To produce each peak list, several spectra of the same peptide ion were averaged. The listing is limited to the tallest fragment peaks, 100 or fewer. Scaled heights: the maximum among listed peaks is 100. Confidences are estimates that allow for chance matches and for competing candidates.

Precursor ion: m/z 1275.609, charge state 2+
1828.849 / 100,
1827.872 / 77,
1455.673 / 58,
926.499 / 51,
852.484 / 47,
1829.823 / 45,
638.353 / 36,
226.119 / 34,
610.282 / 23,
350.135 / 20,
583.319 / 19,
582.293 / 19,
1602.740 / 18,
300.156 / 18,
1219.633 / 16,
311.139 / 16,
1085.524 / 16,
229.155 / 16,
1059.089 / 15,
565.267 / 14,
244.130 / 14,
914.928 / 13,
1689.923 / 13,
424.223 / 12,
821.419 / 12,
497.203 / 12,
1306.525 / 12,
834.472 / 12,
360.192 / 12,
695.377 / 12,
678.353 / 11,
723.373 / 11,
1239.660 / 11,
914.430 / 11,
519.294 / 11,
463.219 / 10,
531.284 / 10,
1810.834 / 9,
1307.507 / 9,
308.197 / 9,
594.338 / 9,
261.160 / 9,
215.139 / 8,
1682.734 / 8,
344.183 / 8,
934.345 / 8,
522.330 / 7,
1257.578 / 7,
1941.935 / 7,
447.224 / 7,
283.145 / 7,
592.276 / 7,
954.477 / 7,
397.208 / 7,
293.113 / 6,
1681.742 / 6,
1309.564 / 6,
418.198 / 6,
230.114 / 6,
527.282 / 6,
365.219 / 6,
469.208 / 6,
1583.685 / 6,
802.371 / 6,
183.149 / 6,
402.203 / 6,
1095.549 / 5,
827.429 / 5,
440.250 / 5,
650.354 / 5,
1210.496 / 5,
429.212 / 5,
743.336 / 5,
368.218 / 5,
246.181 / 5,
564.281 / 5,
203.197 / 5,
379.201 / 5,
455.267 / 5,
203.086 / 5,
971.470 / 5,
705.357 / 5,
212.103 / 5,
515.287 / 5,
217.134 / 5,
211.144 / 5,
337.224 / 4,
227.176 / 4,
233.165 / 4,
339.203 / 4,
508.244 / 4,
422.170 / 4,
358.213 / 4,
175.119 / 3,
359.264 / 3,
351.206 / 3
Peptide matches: {"LGEYFLPQFPTGDMSTEDYLVK": 0.99}
Modified residues: none
Molecular formula: C118H172N24O37S
Calculated mass: 2549.2036 Da
Order taken from the database: L1-E3, P7-Q8, P10-T11, G12-D13, S15-D18, V21-K22
What each peak is:
| m/z | ion |
|---|---|
| 1828.849 | y16 isotope |
| 1827.872 | y16 |
| 1455.673 | y13 |
| 1829.823 | y16 2nd isotope |
| 610.282 | b5 |
| 350.135 | int. GEY |
| 582.293 | a5 |
| 1602.740 | y14 |
| 300.156 | b3 |
| 1085.524 | y9 |
| 229.155 | y2-NH3 |
| 914.928 | y16²⁺ isotope |
| 424.223 | int. YFL |
| 497.203 | int. GEYF |
| 695.377 | a6 |
| 723.373 | b6 |
| 914.430 | y16²⁺ |
| 463.219 | b4 |
| 1810.834 | y16-NH3 |
| 522.330 | y4 |
| 1257.578 | y11 |
| 592.276 | b5-H2O |
| 954.477 | y8 |
| 1095.549 | b9 |
| 246.181 | y2 |
| 705.357 | b6-H2O |
| 339.203 | int. LPQ |
| 358.213 | int. FLP |
| 359.264 | y3 |

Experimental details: Material from Escherichia coli was analysed. Fragmentation was carried out by HCD.